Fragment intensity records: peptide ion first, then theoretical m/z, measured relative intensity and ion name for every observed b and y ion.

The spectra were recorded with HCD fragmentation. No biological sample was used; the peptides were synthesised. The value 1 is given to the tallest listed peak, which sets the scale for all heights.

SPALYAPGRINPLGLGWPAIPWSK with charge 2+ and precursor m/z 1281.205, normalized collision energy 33
147.113 0.01 y(1) | 185.092 0.02 b(2) | 234.145 0.15 y(2) | 256.129 0.08 b(3) | 369.213 0.08 b(4) | 420.224 0.09 y(3)
517.277 1.00 y(4) | 532.277 0.05 b(5) | 603.314 0.05 b(6) | 630.361 0.06 y(5) | 704.391 0.03 b(14)++ | 789.444 0.03 b(16)++
798.451 0.14 y(7) | 882.483 0.02 b(17)++ | 913.489 0.01 b(9) | 931.010 0.02 b(18)++ | 931.525 0.04 y(17)++ | 966.528 0.02 b(19)++
984.530 0.02 y(8) | 1026.573 0.01 b(10) | 1041.552 0.02 y(9) | 1140.616 0.07 b(11) | 1211.657 0.01 y(11) | 1350.753 0.03 b(13)
1407.774 0.02 b(14) | 1421.794 0.01 y(13) | 1520.858 0.04 b(15) | 1577.880 0.06 b(16) | 1763.959 0.06 b(17) | 1932.049 0.01 b(19)
1959.096 0.02 y(18)

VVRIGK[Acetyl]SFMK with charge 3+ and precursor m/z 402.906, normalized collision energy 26
147.113 0.08 y(1) | 199.144 0.02 b(2) | 278.153 0.06 y(2) | 355.245 0.02 b(3) | 425.222 0.03 y(3) | 504.787 0.47 y(8)++
512.254 0.07 y(4) | 525.351 0.01 b(5) | 554.321 1.00 y(9)++ | 682.359 0.01 y(5) | 695.456 0.01 b(6) | 739.381 0.02 y(6)
782.488 0.02 b(7) | 852.465 0.02 y(7) | 929.557 0.01 b(8)

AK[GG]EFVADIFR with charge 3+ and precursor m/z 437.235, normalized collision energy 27
175.119 0.08 y(1) | 218.139 0.04 y(3)++ | 295.650 0.02 b(4)++ | 311.171 0.02 y(5)++ | 314.182 0.05 b(2) | 322.187 0.30 y(2)
435.271 0.44 y(3) | 443.225 0.09 b(3) | 550.298 0.82 y(4) | 590.293 0.53 b(4) | 621.336 1.00 y(5) | 689.362 0.29 b(5)
720.404 0.08 y(6) | 760.399 0.03 b(6) | 875.426 0.05 b(7)

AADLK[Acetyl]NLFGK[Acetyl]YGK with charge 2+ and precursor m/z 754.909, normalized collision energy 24
143.081 0.05 b(2) | 147.113 0.07 y(1) | 204.134 0.33 y(2) | 258.108 0.38 b(3) | 367.198 0.42 y(3) | 371.193 0.19 b(4)
537.303 0.09 y(4) | 541.298 0.28 b(5) | 569.816 0.15 y(9)++ | 594.325 0.58 y(5) | 626.358 0.26 y(10)++ | 655.341 0.09 b(6)
683.872 0.12 y(11)++ | 719.390 0.04 y(12)++ | 741.393 0.78 y(6) | 768.425 0.21 b(7) | 854.477 0.30 y(7) | 915.493 0.11 b(8)
968.520 1.00 y(8) | 972.515 0.03 b(9) | 1138.625 0.55 y(9) | 1142.620 0.11 b(10) | 1251.710 0.06 y(10) | 1305.684 0.06 b(11)
1362.705 0.02 b(12) | 1366.737 0.06 y(11)

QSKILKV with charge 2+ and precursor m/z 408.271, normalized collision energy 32
118.086 0.65 y(1) | 216.098 0.10 b(2) | 246.181 1.00 y(2) | 300.726 0.04 y(5)++ | 344.193 0.10 b(3) | 344.242 0.08 y(6)++
349.732 0.69 b(6)++ | 359.265 0.31 y(3) | 457.277 0.46 b(4) | 472.349 0.15 y(4) | 570.361 0.25 b(5) | 600.444 0.15 y(5)
687.476 0.17 y(6) | 698.456 0.15 b(6)

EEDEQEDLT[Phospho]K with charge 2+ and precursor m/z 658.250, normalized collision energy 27
147.113 0.23 y(1) | 259.092 0.39 b(2) | 328.127 0.23 y(2) | 374.119 0.13 b(3) | 441.211 0.24 y(3) | 529.208 0.10 y(8)++
556.238 0.74 y(4) | 685.280 0.51 y(5) | 813.339 0.36 y(6) | 942.382 0.27 y(7) | 1057.409 1.00 y(8)

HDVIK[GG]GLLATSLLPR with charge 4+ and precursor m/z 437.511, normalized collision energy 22
136.589 0.04 y(2)++ | 175.119 0.06 y(1) | 193.132 0.05 y(3)++ | 249.674 0.03 y(4)++ | 253.093 0.04 b(2) | 272.172 1.00 y(2)
293.190 0.12 y(5)++ | 343.713 0.09 y(6)++ | 352.162 0.12 b(3) | 354.195 0.18 b(5)++ | 382.706 0.03 b(6)++ | 385.256 0.82 y(3)
439.248 0.06 b(7)++ | 465.246 0.24 b(4) | 495.790 0.16 b(8)++ | 498.340 0.37 y(4) | 531.309 0.22 b(9)++ | 581.833 0.14 b(10)++
585.372 0.45 y(5) | 625.349 0.26 b(11)++ | 641.896 0.03 y(11)++ | 681.891 0.10 b(12)++ | 686.420 0.14 y(6) | 707.383 0.05 b(5)
877.489 0.04 b(7)

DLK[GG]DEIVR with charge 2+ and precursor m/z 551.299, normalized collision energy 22
175.119 0.21 y(1) | 229.118 0.14 b(2) | 274.187 0.17 y(2) | 358.167 0.02 b(5)++ | 387.271 0.10 y(3) | 437.243 1.00 y(6)++
471.256 0.54 b(3) | 493.785 0.40 y(7)++ | 516.314 0.12 y(4) | 586.283 0.06 b(4) | 631.341 0.86 y(5) | 715.326 0.04 b(5)
828.410 0.08 b(6) | 873.479 0.40 y(6) | 927.478 0.16 b(7)

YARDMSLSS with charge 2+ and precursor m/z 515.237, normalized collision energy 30
106.050 0.28 y(1) | 193.082 0.78 y(2) | 235.108 0.03 b(2) | 306.166 0.02 y(3) | 362.658 0.05 b(6)++ | 391.209 0.03 b(3)
419.200 0.03 b(7)++ | 462.716 0.17 b(8)++ | 506.236 0.16 b(4) | 637.276 0.10 b(5) | 724.308 0.63 b(6) | 795.367 0.03 y(7)
837.392 1.00 b(7) | 866.404 0.02 y(8) | 924.424 0.23 b(8)